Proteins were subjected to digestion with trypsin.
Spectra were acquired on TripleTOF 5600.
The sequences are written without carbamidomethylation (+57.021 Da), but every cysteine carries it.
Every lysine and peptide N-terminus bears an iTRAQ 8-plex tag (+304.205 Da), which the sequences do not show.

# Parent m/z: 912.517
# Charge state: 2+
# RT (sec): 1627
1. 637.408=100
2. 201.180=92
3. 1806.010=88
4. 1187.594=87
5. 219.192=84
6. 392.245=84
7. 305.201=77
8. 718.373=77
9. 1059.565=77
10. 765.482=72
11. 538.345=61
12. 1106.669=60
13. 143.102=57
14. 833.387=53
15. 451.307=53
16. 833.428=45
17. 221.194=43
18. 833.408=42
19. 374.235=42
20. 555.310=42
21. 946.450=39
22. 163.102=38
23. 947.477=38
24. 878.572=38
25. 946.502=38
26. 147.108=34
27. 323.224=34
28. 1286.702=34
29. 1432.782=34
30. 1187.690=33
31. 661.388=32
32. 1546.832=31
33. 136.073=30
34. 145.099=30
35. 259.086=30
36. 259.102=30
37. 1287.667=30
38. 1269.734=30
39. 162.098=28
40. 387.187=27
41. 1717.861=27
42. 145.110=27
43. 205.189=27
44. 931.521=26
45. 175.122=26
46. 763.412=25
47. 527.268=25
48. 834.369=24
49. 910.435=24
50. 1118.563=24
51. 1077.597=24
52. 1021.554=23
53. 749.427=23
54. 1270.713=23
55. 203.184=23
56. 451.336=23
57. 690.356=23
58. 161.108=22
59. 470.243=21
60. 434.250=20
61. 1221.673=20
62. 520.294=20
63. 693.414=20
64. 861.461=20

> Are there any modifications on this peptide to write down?
No reportable modification.

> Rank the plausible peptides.
SYYDILQVSK 99%

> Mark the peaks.
Imm-Y = 136.07, b1 = 392.25, y2 = 538.35, b2 = 555.31, y3 = 637.41, b3 = 718.37, y4 = 765.48, b4 = 833.41, y5 = 878.57, b6 = 1059.57, y7 = 1106.67, y8 = 1269.73, b8 = 1286.70, y9 = 1432.78

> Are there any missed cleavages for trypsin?
None.